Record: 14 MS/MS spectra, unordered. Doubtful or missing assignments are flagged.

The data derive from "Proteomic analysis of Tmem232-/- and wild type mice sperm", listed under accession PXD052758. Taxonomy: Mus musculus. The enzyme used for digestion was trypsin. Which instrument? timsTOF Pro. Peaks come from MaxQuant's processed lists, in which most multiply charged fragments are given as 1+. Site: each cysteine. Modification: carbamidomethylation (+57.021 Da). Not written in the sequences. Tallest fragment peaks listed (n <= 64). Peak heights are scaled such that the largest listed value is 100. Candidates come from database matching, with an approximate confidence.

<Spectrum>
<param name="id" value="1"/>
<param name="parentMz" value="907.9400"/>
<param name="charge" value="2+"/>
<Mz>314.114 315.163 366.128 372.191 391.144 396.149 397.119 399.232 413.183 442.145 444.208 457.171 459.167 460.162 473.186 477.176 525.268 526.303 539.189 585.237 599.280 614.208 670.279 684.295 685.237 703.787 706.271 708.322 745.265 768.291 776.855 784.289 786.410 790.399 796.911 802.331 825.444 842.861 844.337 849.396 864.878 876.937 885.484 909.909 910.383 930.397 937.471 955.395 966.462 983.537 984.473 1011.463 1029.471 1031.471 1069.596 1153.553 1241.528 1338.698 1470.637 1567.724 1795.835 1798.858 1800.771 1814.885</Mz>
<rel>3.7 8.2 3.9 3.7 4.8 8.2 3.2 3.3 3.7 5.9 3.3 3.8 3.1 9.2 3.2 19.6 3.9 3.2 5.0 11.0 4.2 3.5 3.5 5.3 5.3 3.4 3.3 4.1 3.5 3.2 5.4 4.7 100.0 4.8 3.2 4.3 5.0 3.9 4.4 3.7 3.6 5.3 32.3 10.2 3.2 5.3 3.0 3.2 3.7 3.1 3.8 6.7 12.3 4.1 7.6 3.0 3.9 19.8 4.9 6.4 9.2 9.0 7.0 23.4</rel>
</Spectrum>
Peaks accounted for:
399.232,y3-NH3
459.167,b5-H2O
477.176,b5
526.303,y10-H2O++
786.410,y7
796.911,y16-H2O++
885.484,y8
930.397,b10
1011.463,b11-H2O
1029.471,b11
1069.596,y10
1338.698,y13
Ranking:
1. M[+15.9949]GQGSPGDALVPSGEQLR (prob. 0.60)
Measured neutral mass: 1813.865 Da

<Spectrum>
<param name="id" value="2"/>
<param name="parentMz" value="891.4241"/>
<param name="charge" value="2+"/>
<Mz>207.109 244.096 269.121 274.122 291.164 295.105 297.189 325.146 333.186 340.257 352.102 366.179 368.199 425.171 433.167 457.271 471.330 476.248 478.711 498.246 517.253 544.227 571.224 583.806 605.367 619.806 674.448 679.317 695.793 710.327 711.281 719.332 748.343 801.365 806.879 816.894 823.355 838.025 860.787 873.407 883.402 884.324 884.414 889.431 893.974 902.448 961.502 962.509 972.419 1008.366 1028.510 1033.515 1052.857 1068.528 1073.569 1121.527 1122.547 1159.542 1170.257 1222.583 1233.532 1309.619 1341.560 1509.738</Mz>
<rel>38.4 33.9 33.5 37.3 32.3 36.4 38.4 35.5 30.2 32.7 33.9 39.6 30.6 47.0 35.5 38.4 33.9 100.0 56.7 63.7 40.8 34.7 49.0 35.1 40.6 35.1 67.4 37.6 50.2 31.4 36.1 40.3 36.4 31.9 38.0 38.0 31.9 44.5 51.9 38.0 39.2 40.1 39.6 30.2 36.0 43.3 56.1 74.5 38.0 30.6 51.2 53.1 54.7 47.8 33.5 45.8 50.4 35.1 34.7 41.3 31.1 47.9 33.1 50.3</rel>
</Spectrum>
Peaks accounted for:
274.122,b2
333.186,y3
710.327,y12-H2O++
719.332,y12++
961.502,y8
1121.527,y9
1222.583,y10
1309.619,y11
Ranking:
1. CLAQSTCLCELLTGR (prob. 0.90)
Chemical formula: C71H124N22O25S3 | Calculated mass: 1780.8270 Da | Measured neutral mass: 1780.834 Da | Order not shown by the fragments: C1-L2, L8-L12, T13-R15

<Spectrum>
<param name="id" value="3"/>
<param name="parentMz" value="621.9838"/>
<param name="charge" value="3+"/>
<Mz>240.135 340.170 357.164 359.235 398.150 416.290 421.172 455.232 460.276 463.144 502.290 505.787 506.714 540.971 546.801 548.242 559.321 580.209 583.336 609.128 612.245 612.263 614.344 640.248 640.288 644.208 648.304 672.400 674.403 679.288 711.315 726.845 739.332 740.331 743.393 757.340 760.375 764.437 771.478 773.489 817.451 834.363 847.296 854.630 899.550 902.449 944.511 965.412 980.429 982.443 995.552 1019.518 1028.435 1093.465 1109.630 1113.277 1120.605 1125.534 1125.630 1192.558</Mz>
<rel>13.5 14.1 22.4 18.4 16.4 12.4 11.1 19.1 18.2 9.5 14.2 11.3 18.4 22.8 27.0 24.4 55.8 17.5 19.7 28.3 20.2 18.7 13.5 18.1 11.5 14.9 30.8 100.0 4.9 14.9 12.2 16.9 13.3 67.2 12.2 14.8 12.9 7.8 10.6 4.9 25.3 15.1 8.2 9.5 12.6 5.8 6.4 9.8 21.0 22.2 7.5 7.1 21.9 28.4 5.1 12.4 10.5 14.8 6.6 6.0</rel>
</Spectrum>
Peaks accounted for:
359.235,y3
505.787,y9-H2O++
559.321,y5
640.248,b5
672.400,y6
739.332,b6
771.478,y7
965.412,b8
1093.465,b9
1125.630,y10
1192.558,b10
Ranking:
1. INHDCVPEQVIAEAIR (prob. 0.90)
Chemical formula: C79H130N24O26S | Calculated mass: 1862.9309 Da | Measured neutral mass: 1862.930 Da | Order not shown by the fragments: I1-C5, P7-E8, A12-E13, A14-R16

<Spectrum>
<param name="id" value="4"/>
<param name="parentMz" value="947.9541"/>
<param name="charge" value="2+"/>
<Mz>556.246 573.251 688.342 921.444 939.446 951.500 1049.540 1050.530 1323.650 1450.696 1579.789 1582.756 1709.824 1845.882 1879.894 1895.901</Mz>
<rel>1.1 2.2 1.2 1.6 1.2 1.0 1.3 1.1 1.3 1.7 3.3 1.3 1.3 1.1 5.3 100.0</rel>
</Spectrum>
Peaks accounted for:
573.251,b5
921.444,y7
939.446,prec-NH3++
1049.540,y8
1579.789,y12
Ranking:
1. DAEKELCKEFENQVR (prob. 0.90)
Chemical formula: C79H127N23O29S | Calculated mass: 1893.8891 Da | Measured neutral mass: 1893.894 Da | Order not shown by the fragments: D1-E3, K4-E5, L6-C7, E9-R15

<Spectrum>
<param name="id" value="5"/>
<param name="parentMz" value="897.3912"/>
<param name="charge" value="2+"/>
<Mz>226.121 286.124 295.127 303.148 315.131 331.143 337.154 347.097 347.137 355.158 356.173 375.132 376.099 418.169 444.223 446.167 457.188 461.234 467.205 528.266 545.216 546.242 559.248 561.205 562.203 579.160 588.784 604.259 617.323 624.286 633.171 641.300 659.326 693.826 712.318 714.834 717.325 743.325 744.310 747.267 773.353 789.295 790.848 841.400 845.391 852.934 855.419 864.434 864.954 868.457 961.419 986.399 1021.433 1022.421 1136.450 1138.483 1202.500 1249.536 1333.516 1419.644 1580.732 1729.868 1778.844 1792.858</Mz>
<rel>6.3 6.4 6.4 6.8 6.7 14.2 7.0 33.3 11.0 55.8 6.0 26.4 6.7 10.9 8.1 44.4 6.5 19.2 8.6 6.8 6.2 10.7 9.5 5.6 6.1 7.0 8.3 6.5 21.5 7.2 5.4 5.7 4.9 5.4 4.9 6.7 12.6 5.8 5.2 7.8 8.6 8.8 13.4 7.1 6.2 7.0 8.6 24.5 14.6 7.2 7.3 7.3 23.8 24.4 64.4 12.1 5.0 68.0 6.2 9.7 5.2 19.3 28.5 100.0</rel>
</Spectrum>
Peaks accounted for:
315.131,internal AEN
331.143,internal CAV
347.137,a3
375.132,b3
444.223,internal CAVL
446.167,b4
461.234,y4
617.323,y6
773.353,b7
1021.433,y9
1136.450,y10
1249.536,y11
1333.516,b12
1419.644,y13
Ranking:
1. VDCAVLDCEDGVAENK (prob. 0.90)
Chemical formula: C71H116N20O30S2 | Calculated mass: 1792.7608 Da | Measured neutral mass: 1792.768 Da | Order not shown by the fragments: V1-C3, C8-D10, G11-V12, A13-K16

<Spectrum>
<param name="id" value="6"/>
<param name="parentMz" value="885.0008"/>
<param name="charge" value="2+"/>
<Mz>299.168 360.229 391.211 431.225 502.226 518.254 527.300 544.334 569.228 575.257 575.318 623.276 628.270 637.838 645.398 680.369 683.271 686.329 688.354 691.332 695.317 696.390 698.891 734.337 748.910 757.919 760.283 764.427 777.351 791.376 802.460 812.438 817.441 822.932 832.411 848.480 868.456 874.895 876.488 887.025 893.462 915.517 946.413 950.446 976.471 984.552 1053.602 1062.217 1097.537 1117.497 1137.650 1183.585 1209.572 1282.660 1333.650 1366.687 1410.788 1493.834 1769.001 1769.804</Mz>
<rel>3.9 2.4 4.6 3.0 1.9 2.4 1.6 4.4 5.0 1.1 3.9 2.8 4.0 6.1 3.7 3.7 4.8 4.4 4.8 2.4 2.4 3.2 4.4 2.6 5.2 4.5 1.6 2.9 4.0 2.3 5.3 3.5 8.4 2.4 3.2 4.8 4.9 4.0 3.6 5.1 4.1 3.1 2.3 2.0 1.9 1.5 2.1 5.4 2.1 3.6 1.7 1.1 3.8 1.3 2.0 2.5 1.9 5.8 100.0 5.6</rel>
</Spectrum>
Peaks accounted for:
360.229,y3
527.300,b5
696.390,b13-H2O++
698.891,y13++
812.438,y15-NH3++
817.441,y7
876.488,prec-NH3++
1493.834,y14
1769.001,prec
Ranking:
1. KFPGPVVNLSEIQNVK (prob. 0.90)
Chemical formula: C81H133N21O23 | Calculated mass: 1767.9883 Da | Measured neutral mass: 1767.987 Da | Order not shown by the fragments: K1-F2, G4-P5, V6-L9, S10-Q13, N14-K16

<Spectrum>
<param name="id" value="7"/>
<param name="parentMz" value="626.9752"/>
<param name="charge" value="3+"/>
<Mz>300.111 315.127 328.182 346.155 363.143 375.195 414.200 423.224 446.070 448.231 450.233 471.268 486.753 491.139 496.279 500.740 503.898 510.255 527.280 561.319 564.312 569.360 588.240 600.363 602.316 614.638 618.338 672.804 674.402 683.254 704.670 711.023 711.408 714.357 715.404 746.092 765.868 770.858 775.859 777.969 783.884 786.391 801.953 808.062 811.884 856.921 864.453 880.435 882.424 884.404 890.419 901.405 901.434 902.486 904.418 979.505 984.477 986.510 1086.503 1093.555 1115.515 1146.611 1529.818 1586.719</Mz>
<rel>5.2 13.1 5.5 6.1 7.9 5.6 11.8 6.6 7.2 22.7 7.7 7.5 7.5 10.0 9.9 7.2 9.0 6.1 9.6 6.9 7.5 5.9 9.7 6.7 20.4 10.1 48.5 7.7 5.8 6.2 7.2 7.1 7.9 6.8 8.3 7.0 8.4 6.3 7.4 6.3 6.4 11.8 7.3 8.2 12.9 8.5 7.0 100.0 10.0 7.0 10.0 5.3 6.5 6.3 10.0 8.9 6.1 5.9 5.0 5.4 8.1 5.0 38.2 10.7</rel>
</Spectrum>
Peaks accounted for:
414.200,internal GQEV
448.231,y3
510.255,b5-NH3
527.280,b5
561.319,y4
618.338,y5
786.391,b7
880.435,y7
882.424,b8-H2O
979.505,y8
1093.555,y9
Ranking:
1. LGQEVVCNVDFGLICR (prob. 0.90)
Chemical formula: C80H131N23O25S2 | Calculated mass: 1877.9128 Da | Measured neutral mass: 1877.904 Da | Order not shown by the fragments: L1-V5, V6-C7, D10-F11, I14-R16

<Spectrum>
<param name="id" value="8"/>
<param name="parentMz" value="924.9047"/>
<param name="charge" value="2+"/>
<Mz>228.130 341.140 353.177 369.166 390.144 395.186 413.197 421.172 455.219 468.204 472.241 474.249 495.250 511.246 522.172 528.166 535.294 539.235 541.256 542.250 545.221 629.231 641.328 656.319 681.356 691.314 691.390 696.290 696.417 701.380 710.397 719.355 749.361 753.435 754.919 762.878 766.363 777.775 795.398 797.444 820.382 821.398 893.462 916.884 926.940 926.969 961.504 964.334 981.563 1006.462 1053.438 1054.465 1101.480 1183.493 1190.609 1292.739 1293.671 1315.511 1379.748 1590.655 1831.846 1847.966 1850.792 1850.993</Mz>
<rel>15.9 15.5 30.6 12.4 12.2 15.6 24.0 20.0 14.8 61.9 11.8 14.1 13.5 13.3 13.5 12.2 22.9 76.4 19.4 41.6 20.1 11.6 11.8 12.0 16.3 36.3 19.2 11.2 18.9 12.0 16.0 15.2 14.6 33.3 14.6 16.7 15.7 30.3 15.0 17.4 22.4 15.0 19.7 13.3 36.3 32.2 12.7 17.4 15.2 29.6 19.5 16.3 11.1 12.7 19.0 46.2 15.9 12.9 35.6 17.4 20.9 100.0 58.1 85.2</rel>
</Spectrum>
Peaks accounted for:
353.177,b3
468.204,b4
511.246,a5
535.294,y4
539.235,b5
691.314,y11++
1053.438,y8
Ranking:
1. [-17.0265]-QLQDAEQEMEEMKEK (prob. 0.90)
Chemical formula: C75H121N19O31S2 | Calculated mass: 1847.7917 Da | Measured neutral mass: 1847.795 Da | Order not shown by the fragments: Q1-Q3, E6-Q7, E8-E11, M12-K15

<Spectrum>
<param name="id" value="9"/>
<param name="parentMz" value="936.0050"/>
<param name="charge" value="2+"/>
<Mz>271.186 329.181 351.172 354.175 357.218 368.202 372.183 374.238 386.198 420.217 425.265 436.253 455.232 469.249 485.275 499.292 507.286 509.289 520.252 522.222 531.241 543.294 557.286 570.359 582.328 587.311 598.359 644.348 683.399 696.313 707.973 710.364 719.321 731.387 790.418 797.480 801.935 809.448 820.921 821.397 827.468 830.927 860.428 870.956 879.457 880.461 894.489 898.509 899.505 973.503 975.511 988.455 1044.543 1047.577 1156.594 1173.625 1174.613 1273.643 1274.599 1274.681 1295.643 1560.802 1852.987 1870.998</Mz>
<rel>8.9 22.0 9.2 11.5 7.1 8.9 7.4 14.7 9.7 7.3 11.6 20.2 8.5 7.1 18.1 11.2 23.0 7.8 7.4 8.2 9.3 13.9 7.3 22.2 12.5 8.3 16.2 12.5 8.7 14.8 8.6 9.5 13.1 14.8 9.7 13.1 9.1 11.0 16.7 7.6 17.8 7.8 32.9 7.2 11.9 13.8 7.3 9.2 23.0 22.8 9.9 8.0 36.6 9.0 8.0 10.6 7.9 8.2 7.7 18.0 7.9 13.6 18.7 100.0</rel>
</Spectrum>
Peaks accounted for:
329.181,internal SQL
357.218,b4
436.253,y4
485.275,b5
507.286,y5
570.359,a6
598.359,b6
644.348,y6
731.387,y7
809.448,b8-H2O
820.921,y16-H2O++
827.468,b8
860.428,y8
870.956,y17-NH3++
879.457,y17++
898.509,b9
973.503,y9
1044.543,y10
1273.643,y12
1560.802,b16-NH3
1870.998,prec
Ranking:
1. LVGSQLTQALESHAAAFK (prob. 0.99)
Chemical formula: C83H135N23O26 | Calculated mass: 1869.9949 Da | Measured neutral mass: 1869.995 Da | Order not shown by the fragments: V2-S4, T7-Q8, A15-K18

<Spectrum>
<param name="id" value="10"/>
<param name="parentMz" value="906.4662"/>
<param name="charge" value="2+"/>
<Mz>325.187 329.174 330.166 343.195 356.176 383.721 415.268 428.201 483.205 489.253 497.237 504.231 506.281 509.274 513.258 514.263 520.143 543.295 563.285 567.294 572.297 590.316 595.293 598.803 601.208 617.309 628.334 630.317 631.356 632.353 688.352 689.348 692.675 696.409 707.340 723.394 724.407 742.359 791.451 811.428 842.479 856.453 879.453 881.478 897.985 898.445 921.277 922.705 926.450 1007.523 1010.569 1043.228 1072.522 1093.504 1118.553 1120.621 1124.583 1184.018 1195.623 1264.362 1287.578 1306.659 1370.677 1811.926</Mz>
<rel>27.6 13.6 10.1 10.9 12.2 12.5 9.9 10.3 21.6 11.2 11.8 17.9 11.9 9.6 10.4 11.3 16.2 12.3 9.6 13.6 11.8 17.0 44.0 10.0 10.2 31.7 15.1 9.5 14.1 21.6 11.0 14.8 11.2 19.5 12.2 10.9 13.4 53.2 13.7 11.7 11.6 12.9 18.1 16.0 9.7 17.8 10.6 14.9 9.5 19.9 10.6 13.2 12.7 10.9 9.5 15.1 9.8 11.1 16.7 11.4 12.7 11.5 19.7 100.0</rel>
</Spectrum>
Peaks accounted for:
325.187,b4-H2O
343.195,b4
595.293,y5
628.334,b7
723.394,b8-H2O
742.359,y6
791.451,y7-CH4SO
856.453,b9
1007.523,y9-CH4SO
1370.677,y12
1811.926,prec
Ranking:
1. GATIVDALDTLFIM[+15.9949]GMK (prob. 0.45)
2. GATIVDALDTLFIMGM[+15.9949]K (prob. 0.45)
Measured neutral mass: 1810.918 Da

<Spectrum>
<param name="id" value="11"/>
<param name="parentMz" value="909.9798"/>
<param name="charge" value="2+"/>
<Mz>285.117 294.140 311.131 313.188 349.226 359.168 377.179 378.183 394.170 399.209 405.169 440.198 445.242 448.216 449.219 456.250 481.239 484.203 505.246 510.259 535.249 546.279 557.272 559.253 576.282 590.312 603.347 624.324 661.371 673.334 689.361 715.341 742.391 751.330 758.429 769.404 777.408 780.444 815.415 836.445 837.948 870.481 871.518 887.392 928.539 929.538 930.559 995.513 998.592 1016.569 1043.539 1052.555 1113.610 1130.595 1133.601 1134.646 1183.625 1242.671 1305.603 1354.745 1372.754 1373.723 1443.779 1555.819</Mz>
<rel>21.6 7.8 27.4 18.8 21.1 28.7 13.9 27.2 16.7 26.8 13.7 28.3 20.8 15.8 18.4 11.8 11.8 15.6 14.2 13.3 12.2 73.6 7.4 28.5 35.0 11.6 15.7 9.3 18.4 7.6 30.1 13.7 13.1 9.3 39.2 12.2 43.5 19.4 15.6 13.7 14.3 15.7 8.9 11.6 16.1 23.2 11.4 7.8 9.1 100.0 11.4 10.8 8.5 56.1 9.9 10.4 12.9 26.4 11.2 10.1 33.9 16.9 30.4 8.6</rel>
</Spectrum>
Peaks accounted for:
313.188,internal AQL
359.168,b3-H2O
377.179,b3
399.209,y3
448.216,b4
546.279,y4
559.253,b5-NH3
576.282,b5
661.371,a6
689.361,b6
758.429,y6
777.408,y14-NH3++
836.445,y15++
871.518,y7
928.539,y8
1130.595,y10
Ranking:
1. FTQAQLDSGLVLFSHR (prob. 0.99)
Chemical formula: C82H127N23O24 | Calculated mass: 1817.9424 Da | Measured neutral mass: 1817.945 Da | Order not shown by the fragments: T2-Q3, D7-S8, V11-L12, S14-R16

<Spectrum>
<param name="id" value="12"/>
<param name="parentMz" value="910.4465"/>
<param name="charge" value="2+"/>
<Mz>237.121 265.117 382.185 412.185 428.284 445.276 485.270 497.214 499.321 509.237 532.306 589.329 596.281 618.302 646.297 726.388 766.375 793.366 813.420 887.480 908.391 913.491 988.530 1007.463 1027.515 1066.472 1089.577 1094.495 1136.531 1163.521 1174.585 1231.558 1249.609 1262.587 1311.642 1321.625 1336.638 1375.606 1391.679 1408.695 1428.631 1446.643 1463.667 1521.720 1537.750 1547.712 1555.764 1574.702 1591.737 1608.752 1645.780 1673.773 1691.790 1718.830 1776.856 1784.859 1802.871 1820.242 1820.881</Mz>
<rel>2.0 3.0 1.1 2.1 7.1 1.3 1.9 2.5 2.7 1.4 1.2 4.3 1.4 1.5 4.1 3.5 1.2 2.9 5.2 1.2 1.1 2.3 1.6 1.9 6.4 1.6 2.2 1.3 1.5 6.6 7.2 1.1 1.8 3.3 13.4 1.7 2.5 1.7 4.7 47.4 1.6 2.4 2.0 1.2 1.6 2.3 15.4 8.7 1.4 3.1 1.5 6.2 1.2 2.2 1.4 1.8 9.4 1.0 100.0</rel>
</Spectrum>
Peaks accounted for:
237.121,a2
265.117,b2
382.185,internal FPH
412.185,b3
445.276,y4
497.214,internal PHFD
509.237,b4
532.306,y5
589.329,y6
596.281,internal PHFDV
618.302,a5
646.297,b5
726.388,y7
793.366,b6
813.420,y8
908.391,b7
1007.463,b8
1027.515,y10
1094.495,b9
1174.585,y11
1231.558,b10
1311.642,y12
1375.606,b12
1391.679,y13-NH3
1408.695,y13
1428.631,b13-H2O
1446.643,b13
1537.750,y14-H2O
1555.764,y14
1574.702,b14
1645.780,a15
1673.773,b15
1718.830,y15
Ranking:
1. TYFPHFDVSHGSAQVK (prob. 0.99)
Chemical formula: C84H118N22O24 | Calculated mass: 1818.8689 Da | Measured neutral mass: 1818.878 Da | Order not shown by the fragments: none

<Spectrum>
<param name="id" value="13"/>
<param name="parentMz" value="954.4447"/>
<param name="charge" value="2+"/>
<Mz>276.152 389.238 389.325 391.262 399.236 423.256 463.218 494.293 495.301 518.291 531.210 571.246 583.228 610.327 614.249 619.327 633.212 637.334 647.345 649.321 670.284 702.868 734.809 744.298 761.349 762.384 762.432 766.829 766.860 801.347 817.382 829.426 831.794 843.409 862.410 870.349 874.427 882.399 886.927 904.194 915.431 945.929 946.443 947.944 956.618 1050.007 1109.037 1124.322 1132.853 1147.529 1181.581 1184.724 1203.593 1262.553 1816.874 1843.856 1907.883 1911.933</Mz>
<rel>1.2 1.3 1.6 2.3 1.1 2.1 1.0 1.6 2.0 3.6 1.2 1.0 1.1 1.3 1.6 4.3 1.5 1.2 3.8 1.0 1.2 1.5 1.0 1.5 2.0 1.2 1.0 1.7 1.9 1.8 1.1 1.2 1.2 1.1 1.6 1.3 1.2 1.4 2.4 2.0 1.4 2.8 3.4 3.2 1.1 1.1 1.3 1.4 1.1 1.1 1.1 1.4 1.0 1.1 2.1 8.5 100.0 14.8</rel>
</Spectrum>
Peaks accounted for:
423.256,y3
494.293,y4
518.291,b4
647.345,b5
734.809,b12-NH3++
945.929,prec-NH3++
Ranking:
1. FKLEENYNM[+15.9949]NDALYK (prob. 0.90)
Chemical formula: C85H126N20O28S | Calculated mass: 1906.8771 Da | Measured neutral mass: 1906.875 Da | Order not shown by the fragments: F1-E4, N6-D11, L13-K15

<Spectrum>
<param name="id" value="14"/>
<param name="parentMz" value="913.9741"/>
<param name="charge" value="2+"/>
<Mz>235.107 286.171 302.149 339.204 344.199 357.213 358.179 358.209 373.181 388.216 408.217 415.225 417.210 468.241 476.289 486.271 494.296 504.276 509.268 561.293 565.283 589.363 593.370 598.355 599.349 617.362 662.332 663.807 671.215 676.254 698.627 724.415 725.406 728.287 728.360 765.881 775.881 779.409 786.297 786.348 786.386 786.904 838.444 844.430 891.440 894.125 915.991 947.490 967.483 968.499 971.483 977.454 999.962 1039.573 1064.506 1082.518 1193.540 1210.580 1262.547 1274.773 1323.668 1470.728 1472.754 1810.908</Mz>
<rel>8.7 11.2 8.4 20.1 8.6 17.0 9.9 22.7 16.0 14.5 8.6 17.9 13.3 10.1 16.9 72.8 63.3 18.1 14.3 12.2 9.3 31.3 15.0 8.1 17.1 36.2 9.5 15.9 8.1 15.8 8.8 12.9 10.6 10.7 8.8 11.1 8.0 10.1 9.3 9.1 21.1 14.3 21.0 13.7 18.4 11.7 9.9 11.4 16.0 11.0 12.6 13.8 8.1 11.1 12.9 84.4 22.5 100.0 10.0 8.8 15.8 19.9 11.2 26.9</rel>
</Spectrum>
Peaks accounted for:
235.107,internal SF
339.204,b4-H2O
357.213,b4
476.289,y4-H2O
486.271,b5-H2O
494.296,y4
504.276,b5
593.370,y5
599.349,b6-H2O
617.362,b6
662.332,y11++
724.415,y6
786.386,y13++
838.444,y7
967.483,y8
971.483,b9-H2O
1064.506,y9-H2O
1082.518,y9
1193.540,y10-NH3
1210.580,y10
1323.668,y11
1470.728,y12
Ranking:
1. AALTFLQDENMVSFIK (prob. 0.99)
Chemical formula: C83H131N19O25S | Calculated mass: 1825.9284 Da | Measured neutral mass: 1825.934 Da | Order not shown by the fragments: A1-L3, S13-K16